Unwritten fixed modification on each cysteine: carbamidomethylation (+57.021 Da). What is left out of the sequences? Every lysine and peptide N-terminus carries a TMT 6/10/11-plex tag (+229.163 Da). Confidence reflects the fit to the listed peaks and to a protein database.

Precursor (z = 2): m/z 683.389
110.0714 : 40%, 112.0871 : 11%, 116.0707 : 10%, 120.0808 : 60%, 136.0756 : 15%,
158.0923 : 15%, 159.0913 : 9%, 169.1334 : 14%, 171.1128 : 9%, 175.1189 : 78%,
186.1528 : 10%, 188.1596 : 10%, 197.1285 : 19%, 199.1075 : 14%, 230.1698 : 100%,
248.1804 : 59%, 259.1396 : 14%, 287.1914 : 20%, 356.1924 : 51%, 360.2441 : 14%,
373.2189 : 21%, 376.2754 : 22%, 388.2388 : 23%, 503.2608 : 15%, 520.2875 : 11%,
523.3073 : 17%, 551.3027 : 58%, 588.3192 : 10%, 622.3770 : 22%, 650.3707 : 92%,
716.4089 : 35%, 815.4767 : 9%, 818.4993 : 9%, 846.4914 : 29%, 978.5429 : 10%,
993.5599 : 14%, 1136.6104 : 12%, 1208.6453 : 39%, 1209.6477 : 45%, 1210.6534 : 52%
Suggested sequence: GTYVPVFPTR, almost certain
Chemical formula: C62[13C]4H101N14[15N]O16
Theoretical neutral mass: 1364.7655 Da
Explained intensity: 71%
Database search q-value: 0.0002
Precursor neutral mass: 1364.763 Da
Order not shown by the fragments: P5-V6, P8-T9
Peak assignments: {"immonium R-NH3": 112.09, "immonium F": 120.08, "immonium Y": 136.08, "y1-NH3": 158.09, "int(VP-CO)": 169.13, "int(PT-CO)": 171.11, "y1": 175.12, "int(VP)": 197.13, "int(PT)": 199.11, "tag ion": 230.17, "y2-NH3": 259.14, "b1": 287.19, "y3-NH3": 356.19, "a2": 360.24, "y3": 373.22, "b2": 388.24, "y4-NH3": 503.26, "y4": 520.29, "a3": 523.31, "b3": 551.30, "a4": 622.38, "b4": 650.37, "y6": 716.41, "y7": 815.48, "a6": 818.50, "b6": 846.49, "y8": 978.54, "b7": 993.56}

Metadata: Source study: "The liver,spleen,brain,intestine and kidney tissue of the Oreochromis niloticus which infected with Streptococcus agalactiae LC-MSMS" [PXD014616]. Species sampled: Oreochromis niloticus niloticus. Conditions of this sample: fraction: 10. The protease here was trypsin. Acquisition details: instrument Q Exactive, fragmentation HCD.